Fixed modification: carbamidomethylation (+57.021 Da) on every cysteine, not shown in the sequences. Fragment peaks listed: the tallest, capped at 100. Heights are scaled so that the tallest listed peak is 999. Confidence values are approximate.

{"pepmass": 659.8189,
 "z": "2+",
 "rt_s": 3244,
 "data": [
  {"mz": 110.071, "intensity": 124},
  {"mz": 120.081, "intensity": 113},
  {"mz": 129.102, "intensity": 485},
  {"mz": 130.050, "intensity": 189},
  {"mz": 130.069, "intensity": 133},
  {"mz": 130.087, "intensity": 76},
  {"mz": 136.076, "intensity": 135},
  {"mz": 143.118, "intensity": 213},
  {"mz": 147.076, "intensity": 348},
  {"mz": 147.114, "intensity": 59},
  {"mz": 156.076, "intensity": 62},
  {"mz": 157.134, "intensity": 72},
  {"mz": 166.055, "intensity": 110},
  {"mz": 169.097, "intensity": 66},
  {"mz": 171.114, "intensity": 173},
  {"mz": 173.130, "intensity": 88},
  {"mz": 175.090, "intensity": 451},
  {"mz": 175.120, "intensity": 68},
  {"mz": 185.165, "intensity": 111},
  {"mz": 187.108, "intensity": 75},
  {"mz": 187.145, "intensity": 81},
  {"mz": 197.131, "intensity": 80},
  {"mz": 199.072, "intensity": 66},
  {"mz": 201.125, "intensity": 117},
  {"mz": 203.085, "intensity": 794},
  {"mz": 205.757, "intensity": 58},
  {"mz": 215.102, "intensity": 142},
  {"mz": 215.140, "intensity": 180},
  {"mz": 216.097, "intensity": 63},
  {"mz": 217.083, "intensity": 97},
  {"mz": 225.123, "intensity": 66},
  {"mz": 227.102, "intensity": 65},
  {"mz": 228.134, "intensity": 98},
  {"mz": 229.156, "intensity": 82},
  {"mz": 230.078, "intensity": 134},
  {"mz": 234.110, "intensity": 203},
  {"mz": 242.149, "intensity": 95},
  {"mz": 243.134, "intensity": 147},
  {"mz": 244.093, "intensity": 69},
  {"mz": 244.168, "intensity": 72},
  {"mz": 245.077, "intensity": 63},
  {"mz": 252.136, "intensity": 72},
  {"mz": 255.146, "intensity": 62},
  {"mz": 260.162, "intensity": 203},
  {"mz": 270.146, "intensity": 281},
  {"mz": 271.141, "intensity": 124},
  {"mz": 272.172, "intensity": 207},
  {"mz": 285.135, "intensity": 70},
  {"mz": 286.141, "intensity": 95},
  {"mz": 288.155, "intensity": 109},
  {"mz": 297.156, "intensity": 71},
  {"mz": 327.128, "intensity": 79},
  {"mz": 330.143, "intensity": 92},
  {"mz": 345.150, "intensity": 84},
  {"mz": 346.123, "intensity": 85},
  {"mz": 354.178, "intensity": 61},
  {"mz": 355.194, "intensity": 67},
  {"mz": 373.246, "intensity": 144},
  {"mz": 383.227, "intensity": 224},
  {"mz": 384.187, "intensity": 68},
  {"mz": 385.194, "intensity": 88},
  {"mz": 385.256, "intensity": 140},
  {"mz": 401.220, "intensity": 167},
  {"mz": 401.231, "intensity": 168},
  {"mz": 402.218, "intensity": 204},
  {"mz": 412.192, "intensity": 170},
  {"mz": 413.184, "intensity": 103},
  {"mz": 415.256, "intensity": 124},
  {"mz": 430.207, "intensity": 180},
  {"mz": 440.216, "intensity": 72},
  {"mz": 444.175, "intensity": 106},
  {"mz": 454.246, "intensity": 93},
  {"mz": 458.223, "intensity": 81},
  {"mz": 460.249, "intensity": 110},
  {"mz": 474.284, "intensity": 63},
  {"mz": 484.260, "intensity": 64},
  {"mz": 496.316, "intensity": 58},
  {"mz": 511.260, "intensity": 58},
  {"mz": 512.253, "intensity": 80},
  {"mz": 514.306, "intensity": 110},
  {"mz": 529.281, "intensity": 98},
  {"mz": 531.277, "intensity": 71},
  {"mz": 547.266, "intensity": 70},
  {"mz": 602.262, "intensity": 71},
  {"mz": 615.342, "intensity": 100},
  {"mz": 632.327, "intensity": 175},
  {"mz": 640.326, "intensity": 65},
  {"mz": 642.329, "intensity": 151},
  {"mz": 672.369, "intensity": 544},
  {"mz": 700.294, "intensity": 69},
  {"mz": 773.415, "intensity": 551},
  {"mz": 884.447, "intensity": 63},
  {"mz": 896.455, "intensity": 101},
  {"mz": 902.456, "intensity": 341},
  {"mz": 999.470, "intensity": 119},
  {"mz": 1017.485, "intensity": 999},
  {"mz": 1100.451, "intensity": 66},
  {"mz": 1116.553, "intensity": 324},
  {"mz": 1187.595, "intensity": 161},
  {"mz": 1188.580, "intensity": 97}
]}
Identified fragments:
- 1017.49: y9
- 203.09: b2
- 773.42: y7
- 672.37: y6
- 175.09: a2
- 902.46: y8
- 1116.55: y10
- 272.17: y2
- 1187.60: y11
- 385.26: y3
- 999.47: y9-H2O
- 615.34: y5
- 286.14: int AVD
- 346.12: int DET
- 175.12: y1
- 884.45: y8-H2O
- 255.15: y2-NH3
Peptide call: MAVDETGTELPR
Assignment confidence: near certain, 99%
Close rivals: -
Modifications: none
Calculated mass: 1317.6235 Da
Mass error: -0.2 ppm
Backbone bonds with an ion: 10 of 11
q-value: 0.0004
Source protein: Aminopeptidase (anpepb.1, A4FUN4)
Position in protein: 522-533
Precursor neutral mass: 1317.623 Da
Order not shown by the fragments: T8-E9

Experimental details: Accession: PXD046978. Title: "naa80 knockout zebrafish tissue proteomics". This sample is of Danio rerio origin. Proteins were proteolysed with trypsin. Fragmentation was carried out by HCD, with Orbitrap Exploris 480 as the instrument.